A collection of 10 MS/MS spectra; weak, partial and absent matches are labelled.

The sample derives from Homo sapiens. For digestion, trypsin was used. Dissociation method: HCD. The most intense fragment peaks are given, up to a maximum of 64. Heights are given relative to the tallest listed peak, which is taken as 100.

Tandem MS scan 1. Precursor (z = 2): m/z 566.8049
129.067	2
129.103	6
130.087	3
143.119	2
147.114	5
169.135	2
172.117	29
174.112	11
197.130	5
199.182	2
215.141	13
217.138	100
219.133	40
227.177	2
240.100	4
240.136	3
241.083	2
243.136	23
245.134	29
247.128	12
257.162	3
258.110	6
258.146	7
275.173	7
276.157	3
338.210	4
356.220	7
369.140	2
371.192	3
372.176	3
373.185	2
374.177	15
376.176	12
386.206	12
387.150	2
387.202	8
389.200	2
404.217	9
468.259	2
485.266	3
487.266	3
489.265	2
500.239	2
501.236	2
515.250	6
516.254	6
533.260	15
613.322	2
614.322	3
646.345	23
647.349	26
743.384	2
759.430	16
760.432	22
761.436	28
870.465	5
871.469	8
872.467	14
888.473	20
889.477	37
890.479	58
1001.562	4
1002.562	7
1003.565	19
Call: MLEILEQ[Deamidated]QK
Confidence: 95%
Alternative assignments: n/a
Elemental formula: C49H85N11O17S; Error: +9.4 ppm; Organism: Homo sapiens
Peak annotations:
mz,ion
147.114,y1
275.173,y2
404.217,y3
533.260,y4
646.345,y5
759.430,y6
888.473,y7
1001.562,y8
245.134,b2
374.177,b3
487.266,b4
129.103,y1-H2O
130.087,y1-NH3
257.162,y2-H2O
258.146,y2-NH3
386.206,y3-H2O
515.250,y4-H2O
870.465,y7-H2O
217.138,a2
338.210,int(LEI-H2O)
356.220,int(LEI)
372.176,int(LEQ[Deamidated])
485.266,int(EILE)
500.239,int(LEQ[Deamidated]Q)

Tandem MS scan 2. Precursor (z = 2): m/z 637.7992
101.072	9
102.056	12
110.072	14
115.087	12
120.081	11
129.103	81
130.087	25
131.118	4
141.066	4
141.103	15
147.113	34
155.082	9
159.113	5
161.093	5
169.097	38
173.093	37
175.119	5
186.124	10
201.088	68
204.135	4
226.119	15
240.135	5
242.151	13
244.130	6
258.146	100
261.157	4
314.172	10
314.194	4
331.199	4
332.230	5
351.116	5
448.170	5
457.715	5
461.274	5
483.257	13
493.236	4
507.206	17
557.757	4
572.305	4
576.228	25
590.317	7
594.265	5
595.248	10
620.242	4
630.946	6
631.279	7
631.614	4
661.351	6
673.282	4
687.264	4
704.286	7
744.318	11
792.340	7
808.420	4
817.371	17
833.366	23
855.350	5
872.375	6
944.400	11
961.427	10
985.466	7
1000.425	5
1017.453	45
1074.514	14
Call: EAIQEN[Deamidated]QEQGK
Confidence: 35%
Alternative assignments: EAIQENQEQ[Deamidated]GK (30%); EAIQENQ[Deamidated]EQGK (30%)
The doubt is over which residue is modified.
Organism: Homo sapiens
Peak annotations (best match):
mz,ion
147.113,y1
204.135,y2
833.366,y7
961.427,y8
1074.514,y9
201.088,b2
314.172,b3
129.103,y1-H2O
130.087,y1-NH3
186.124,y2-H2O
944.400,y8-NH3
102.056,a1
173.093,a2
101.072,immonium Q

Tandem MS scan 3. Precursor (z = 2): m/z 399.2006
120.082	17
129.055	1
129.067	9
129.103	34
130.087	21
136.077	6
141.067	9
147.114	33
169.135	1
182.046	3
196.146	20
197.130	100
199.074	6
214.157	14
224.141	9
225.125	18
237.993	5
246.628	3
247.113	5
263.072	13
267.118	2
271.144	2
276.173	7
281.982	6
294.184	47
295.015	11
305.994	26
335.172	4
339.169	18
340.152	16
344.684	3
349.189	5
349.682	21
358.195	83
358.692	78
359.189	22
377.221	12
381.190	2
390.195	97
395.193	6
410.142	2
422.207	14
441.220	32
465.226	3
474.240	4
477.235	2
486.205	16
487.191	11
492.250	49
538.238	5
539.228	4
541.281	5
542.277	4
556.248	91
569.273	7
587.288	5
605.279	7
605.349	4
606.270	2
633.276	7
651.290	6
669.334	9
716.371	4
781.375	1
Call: QLDM[Oxidation]FK
Confidence: 99%
Alternative assignments: n/a
Elemental formula: C35H56N8O11S; Error: +9.7 ppm; Organism: Homo sapiens
Peak annotations:
mz,ion
147.114,y1
294.184,y2
441.220,y3
556.248,y4
669.334,y5
335.172,y5^2
651.290,b5
129.103,y1-H2O
130.087,y1-NH3
276.173,y2-H2O
377.221,y3-CH4SO
492.250,y4-CH4SO
538.238,y4-H2O
224.141,b2-H2O
225.125,b2-NH3
339.169,b3-H2O
340.152,b3-NH3
486.205,b4-H2O
487.191,b4-NH3
587.288,b5-CH4SO
633.276,b5-H2O
214.157,a2
390.195,precursor-H2O^2
263.072,int(DM[Oxidation])
410.142,int(DM[Oxidation]F)
120.082,immonium F

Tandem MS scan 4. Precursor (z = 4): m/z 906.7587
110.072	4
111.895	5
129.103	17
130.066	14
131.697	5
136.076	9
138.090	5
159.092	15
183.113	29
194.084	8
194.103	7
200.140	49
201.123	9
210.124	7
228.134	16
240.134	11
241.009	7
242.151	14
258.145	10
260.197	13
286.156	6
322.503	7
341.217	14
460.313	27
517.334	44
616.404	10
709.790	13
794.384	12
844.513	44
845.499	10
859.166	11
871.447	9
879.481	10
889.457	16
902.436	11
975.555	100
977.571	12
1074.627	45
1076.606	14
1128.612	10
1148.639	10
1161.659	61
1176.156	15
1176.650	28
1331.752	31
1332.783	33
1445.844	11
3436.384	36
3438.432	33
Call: QVIQSAYEIIKLKGYTSWAIGLSVMDLVGSILK
Confidence: 90%
Alternative assignments: n/a
Elemental formula: C168H275N39O47S; Error: +0.2 ppm; Organism: Homo sapiens
Peak annotations:
mz,ion
260.197,y2
460.313,y4
517.334,y5
616.404,y6
844.513,y8
975.555,y9
1074.627,y10
1161.659,y11
1331.752,y13
1176.156,y22^2
228.134,b2
341.217,b3
129.103,y1-H2O
210.124,b2-H2O
200.140,a2
183.113,int(LS-H2O)
201.123,int(LS)
240.134,int(GLS-H2O)
242.151,int(IQ)
258.145,int(GLS)
136.076,immonium Y
159.092,immonium W
1176.650,y22^2 13C

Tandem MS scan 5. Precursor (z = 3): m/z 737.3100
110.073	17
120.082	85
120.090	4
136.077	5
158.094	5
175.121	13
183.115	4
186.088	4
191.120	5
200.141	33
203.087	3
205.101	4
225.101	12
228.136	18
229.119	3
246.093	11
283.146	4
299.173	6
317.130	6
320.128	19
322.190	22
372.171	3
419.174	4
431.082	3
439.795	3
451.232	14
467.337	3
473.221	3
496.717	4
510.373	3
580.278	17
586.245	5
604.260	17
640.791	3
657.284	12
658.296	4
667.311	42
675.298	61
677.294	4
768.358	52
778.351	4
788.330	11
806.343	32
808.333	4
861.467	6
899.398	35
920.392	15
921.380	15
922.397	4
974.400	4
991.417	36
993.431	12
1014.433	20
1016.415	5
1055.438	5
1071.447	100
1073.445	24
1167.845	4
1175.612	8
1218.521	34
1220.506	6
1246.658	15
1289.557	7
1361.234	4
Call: HSFTMAMNAFGDMTSEEFR isolated at M+1
Confidence: 90%
Alternative assignments: n/a
Elemental formula: C94H137N25O31S3; Organism: Homo sapiens
Peak annotations:
mz,ion
175.121,y1
322.190,y2
451.232,y3
580.278,y4
667.311,y5
768.358,y6
899.398,y7
1014.433,y8
1071.447,y9
1218.521,y10
1289.557,y11
225.101,b2
372.171,b3
473.221,b4
604.260,b5
675.298,b6
806.343,b7
920.392,b8
991.417,b9
158.094,y1-NH3
586.245,b5-H2O
657.284,b6-H2O
788.330,b7-H2O
974.400,b9-NH3
186.088,int(NA)
203.087,int(MA)
205.101,int(FG)
246.093,int(MN)
317.130,int(AMN)
320.128,int(FGD)
110.073,immonium H
120.082,immonium F

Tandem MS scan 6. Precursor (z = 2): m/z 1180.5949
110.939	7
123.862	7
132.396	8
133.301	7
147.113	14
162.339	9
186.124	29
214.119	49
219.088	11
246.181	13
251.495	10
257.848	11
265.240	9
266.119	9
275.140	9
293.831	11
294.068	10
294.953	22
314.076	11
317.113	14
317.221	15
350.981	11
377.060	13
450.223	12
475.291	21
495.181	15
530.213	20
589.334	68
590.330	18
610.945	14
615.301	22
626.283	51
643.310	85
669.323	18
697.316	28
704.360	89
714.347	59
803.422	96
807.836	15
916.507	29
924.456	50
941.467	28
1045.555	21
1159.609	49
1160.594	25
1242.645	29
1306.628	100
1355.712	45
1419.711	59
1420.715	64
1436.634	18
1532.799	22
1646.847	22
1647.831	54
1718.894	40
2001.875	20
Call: NVDSNLANLIM[Oxidation]NEIVDNGTAVK
Confidence: 99%
Alternative assignments: n/a
Elemental formula: C98H166N28O37S; Error: +2.7 ppm; Organism: Homo sapiens
Peak annotations:
mz,ion
147.113,y1
246.181,y2
317.221,y3
475.291,y5
589.334,y6
704.360,y7
803.422,y8
916.507,y9
1045.555,y10
1159.609,y11
1306.628,y12
1419.711,y13
1532.799,y14
1646.847,y15
214.119,b2
530.213,b5
643.310,b6
714.347,b7
941.467,b9
1355.712,y13-CH4SO
626.283,b6-NH3
697.316,b7-NH3
924.456,b9-NH3
186.124,a2
317.113,int(DSN)
1420.715,y13 13C

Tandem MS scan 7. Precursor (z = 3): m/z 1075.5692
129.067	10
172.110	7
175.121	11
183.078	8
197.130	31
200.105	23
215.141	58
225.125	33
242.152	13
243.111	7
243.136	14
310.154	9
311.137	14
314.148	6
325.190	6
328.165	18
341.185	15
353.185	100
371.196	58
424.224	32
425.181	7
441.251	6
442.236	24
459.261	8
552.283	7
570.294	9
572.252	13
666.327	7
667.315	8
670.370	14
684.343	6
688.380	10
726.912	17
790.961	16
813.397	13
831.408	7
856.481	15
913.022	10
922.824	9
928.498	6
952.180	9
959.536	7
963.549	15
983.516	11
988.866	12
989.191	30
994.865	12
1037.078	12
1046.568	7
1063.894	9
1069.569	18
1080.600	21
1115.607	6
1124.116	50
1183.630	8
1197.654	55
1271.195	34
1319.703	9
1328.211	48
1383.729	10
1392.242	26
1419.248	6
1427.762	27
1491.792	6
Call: EIQAQNFFSSFTLMKLRHSSALGGASLGAR
Confidence: 99%
Alternative assignments: n/a
Elemental formula: C142H226N42O42S; Error: +9.2 ppm; Organism: Homo sapiens
Peak annotations:
mz,ion
175.121,y1
688.380,y8
959.536,y11
1046.568,y12
1183.630,y13
670.370,y14^2
726.912,y15^2
790.961,y16^2
856.481,y17^2
913.022,y18^2
963.549,y19^2
1037.078,y20^2
1080.600,y21^2
1124.116,y22^2
1197.654,y23^2
1271.195,y24^2
1328.211,y25^2
1392.242,y26^2
1427.762,y27^2
1491.792,y28^2
994.865,y28^3
243.136,b2
371.196,b3
442.236,b4
570.294,b5
684.343,b6
831.408,b7
1115.607,y22-NH3^2
1319.703,y25-NH3^2
1383.729,y26-NH3^2
1419.248,y27-NH3^2
225.125,b2-H2O
353.185,b3-H2O
424.224,b4-H2O
552.283,b5-H2O
666.327,b6-H2O
667.315,b6-NH3
813.397,b7-H2O
215.141,a2
1069.569,precursor-H2O^3
129.067,int(GA)
172.110,int(QA-CO)
200.105,int(QA)
242.152,int(IQ)
243.111,int(QN)
314.148,int(AQN)
328.165,int(QAQ)
441.251,int(IQAQ)

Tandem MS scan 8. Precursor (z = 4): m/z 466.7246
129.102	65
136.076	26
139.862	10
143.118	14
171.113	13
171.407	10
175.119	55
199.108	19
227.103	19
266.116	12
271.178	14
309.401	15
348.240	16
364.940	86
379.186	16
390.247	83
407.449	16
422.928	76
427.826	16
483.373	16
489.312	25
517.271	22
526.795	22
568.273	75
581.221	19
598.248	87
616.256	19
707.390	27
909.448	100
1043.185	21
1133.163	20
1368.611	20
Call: EDKENIPEDSSMVSKR
Confidence: 90%
Alternative assignments: n/a
Elemental formula: C75H126N22O31S; Error: +0.7 ppm; Organism: Homo sapiens
Peak annotations:
mz,ion
175.119,y1
390.247,y3
489.312,y4
707.390,y6
909.448,y8
568.273,y10^2
379.186,y10^3
616.256,b5
598.248,b5-H2O
199.108,int(PE-CO)
227.103,int(PE)

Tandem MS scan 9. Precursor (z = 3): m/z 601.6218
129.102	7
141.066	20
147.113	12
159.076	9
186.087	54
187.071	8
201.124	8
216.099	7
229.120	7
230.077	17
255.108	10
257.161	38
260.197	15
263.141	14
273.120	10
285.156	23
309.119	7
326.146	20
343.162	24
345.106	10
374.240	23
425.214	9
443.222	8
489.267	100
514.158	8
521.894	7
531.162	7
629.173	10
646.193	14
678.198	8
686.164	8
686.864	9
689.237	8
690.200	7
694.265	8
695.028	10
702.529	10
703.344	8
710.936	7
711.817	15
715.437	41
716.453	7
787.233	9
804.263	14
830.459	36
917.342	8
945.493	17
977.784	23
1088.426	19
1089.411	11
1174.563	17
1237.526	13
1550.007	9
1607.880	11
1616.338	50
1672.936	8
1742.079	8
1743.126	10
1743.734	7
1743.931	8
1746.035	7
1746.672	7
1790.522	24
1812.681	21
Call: GGAVSAGEDNDDLIDNLK
Confidence: 99%
Alternative assignments: n/a
Elemental formula: C73H119N21O32; Error: +5.9 ppm; Organism: Homo sapiens
Peak annotations:
mz,ion
147.113,y1
260.197,y2
374.240,y3
489.267,y4
715.437,y6
830.459,y7
945.493,y8
1174.563,y10
186.087,b3
285.156,b4
443.222,b6
1088.426,b12
129.102,y1-H2O
425.214,b6-H2O
257.161,a4
216.099,int(SAG)
343.162,int(IDN)
345.106,int(DND)

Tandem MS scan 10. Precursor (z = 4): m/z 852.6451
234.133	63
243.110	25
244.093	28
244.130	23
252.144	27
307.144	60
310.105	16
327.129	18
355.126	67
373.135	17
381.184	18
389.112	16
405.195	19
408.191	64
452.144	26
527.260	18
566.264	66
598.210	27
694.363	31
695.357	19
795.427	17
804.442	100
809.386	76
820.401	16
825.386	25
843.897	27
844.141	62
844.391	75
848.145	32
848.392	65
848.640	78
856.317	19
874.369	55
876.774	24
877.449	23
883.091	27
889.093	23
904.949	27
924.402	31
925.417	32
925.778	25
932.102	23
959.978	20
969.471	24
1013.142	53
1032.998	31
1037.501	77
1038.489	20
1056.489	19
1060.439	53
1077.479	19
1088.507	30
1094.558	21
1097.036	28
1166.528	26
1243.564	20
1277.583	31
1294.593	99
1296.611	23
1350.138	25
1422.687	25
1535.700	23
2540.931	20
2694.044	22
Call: QNENEEENLDKEQTGNLKQELDDKSATC[Carbamidomethyl]K
Confidence: 90%
Alternative assignments: n/a
Elemental formula: C136H223N41O59S; Error: +2.4 ppm; Organism: Homo sapiens
Peak annotations:
mz,ion
307.144,y2
408.191,y3
566.264,y5
694.363,y6
809.386,y7
405.195,y7^2
924.402,y8
1037.501,y9
1166.528,y10
1294.593,y11
1422.687,y12
1032.998,y18^2
1097.036,y19^2
243.110,b2
1277.583,y11-NH3
959.978,y17-NH3^2
355.126,b3-NH3
598.210,b5-NH3
848.145,precursor-H2O^4
848.392,precursor-NH3^4
244.093,int(NE)
244.130,int(DK)
373.135,int(ENE)
848.640,precursor-NH3^4 13C